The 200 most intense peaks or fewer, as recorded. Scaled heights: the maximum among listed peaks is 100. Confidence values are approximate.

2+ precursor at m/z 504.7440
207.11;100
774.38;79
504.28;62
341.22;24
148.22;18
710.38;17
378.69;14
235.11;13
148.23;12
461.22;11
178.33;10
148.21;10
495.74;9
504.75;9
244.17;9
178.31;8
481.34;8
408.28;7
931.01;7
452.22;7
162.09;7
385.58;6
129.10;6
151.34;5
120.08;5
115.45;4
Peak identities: y2 +PK 244.17, y3 +P 341.22, y7 774.38, y8++ +F 461.22, b2 +SF 235.11, y1-H2O 129.10, y7-CH4SO 710.38, y7-H2O++ 378.69, y8-H2O++ 452.22, a2 207.11, parent-H2O++ 495.74, imm F 120.08
Proposed peptide: SFGTM[+15.9949]QPPK - fairly high
Modified residues: oxidation on M5; Molecular formula: C44H69N11O14S; Calculated mass: 1007.4746 Da; Mass error: -1.2 ppm; Neutral mass: 1007.473 Da; Order not fixed by the main ion series: G3-Q6, P8-K9

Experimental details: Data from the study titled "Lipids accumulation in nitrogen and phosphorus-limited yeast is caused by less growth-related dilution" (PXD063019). Species in the dataset: Yarrowia lipolytica and Rhodotorula toruloides. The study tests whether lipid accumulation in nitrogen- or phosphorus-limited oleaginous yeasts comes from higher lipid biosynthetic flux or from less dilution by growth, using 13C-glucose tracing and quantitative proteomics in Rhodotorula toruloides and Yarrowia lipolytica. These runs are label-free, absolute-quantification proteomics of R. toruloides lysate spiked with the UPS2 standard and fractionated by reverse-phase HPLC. Sample details: strain: IFO0880; material: cells; method: label-free data-dependent acquisition, Orbitrap Fusion Lumos. The protease here was trypsin. The peptide ions were fragmented by HCD.